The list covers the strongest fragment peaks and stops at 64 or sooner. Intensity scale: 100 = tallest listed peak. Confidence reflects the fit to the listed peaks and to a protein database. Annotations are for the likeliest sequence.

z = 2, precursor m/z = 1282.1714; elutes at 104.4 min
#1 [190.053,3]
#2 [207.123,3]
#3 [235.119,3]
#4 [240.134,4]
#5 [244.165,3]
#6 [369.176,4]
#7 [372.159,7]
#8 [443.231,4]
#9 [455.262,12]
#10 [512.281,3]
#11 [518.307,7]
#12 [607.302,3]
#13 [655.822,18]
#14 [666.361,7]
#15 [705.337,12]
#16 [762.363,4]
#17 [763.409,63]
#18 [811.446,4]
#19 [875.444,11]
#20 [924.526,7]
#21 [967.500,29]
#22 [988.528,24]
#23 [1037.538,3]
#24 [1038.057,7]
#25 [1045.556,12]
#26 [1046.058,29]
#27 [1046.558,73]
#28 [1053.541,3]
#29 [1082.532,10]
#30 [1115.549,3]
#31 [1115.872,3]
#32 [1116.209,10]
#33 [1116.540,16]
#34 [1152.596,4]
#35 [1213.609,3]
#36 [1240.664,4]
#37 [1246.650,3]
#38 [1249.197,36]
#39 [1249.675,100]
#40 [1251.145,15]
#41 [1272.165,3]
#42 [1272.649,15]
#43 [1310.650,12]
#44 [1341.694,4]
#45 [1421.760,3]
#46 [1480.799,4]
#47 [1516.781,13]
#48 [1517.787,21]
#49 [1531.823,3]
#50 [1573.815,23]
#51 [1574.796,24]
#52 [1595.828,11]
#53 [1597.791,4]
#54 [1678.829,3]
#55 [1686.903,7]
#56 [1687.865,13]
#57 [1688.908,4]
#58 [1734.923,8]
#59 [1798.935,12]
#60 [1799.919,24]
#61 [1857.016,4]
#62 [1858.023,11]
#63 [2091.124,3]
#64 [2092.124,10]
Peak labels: 1046.56 y23 2+, 763.41 y9, 1046.06 b22-H2O 2+, 967.50 y11, 1574.80 y18, 1517.79 y17, 1687.87 y19, 455.26 y5, 1082.53 y12, 2092.12 y23, 666.36 y8, 518.31 PHGLL internal, 1038.06 y23-NH3 2+, 2091.12 b22-H2O, 244.17 y2, 512.28 y6
Possible peptides: {"QMLVPHGLLGPGPIAN[Deamidated]GFPPGGPGGPK": "85%"}
Modifications: deamidation on N16
Calculated monoisotopic mass: 2562.3417 Da
Share of listed intensity explained: 39%
Bonds covered: 11 of 26
Source protein: Serine/threonine-protein phosphatase 1 regulatory subunit 10 (PPP1R10, Q96QC0)
Location: 612-638
Order not fixed by the main ion series: Q1-V4, P5-L8, P11-A15, G17-F18, P20-G21, P23-G25, P26-K27

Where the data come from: Organism of origin: Homo sapiens. Conditions of this sample: strain: U2OS; extract: His10-SUMO-2 conjugate purification (denaturing). Peptides were generated by digestion with trypsin. The technique used to fragment the peptides was HCD.